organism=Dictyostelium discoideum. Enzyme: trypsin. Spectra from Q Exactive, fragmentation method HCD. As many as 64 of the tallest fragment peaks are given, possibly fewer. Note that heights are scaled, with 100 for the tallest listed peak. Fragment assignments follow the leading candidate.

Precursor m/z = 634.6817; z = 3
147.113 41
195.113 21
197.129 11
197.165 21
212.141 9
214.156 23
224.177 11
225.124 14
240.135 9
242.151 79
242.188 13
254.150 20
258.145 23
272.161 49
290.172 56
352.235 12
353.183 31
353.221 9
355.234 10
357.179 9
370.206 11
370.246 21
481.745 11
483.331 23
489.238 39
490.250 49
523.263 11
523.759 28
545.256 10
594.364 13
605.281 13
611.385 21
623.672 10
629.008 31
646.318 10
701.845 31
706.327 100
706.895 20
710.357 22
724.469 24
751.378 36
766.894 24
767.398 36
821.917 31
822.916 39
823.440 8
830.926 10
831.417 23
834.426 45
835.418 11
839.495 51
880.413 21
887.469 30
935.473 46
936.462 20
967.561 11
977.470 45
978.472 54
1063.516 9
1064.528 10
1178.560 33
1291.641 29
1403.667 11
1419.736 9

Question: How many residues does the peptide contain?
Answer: 16 amino acid residues.

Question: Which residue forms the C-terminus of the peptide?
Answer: K, that is, lysine.

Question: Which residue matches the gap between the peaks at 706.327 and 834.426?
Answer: Subtraction gives 128.099, which matches the residue mass of lysine (K) (128.095).

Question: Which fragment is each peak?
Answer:
ion	m/z
y_1 +K	147.113
y_2 +E[+14.0157]	290.172
y_4 +AE	490.250
y_5 +D	605.281
y_6 +T	706.327
y_7 +K	834.426
y_8 +T	935.473
y_10 +DQ	1178.560
y_11 +L	1291.641
y_11 2+	646.318
y_12 2+ +Q	710.357
y_13 2+ +L	766.894
y_14 2+ +Q	830.926
y_15 2+ +L	887.469
b_2 +KL	242.188
b_3 +Q	370.246
b_4 +L	483.331
b_5 +Q	611.385
b_6 +L	724.469
b_7 +D	839.495
b_8 +Q	967.561
b_12 2+	706.895
y_2-H2O	272.161
y_9-H2O 2+	523.263
y_9-NH3 2+	523.759
y_12-NH3 2+	701.845
y_14-H2O 2+	821.917
b_2-H2O	224.177
b_3-H2O	352.235
b_3-NH3	353.221
b_5-NH3	594.364
precursor-NH3 3+	629.008
int(LQ-CO)	214.156
int(LQ)	242.151
int(LQL)	355.234
int(QLD)	357.179
y_13 2+ M+1	767.398

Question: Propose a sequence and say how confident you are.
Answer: KLQLQLDQTKTDAEE[+14.0157]K, probability 90%

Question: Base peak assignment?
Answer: Identity of m/z 706.327: y_6 - the last 6 residues (TDAEEK), charge 1+.

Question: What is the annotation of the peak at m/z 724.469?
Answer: The m/z 724.469 peak is b_6, meaning the first 6 residues (KLQLQL), charge 1+.

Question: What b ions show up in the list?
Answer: b2, b3, b4, b5, b6, b7, b8 and b12.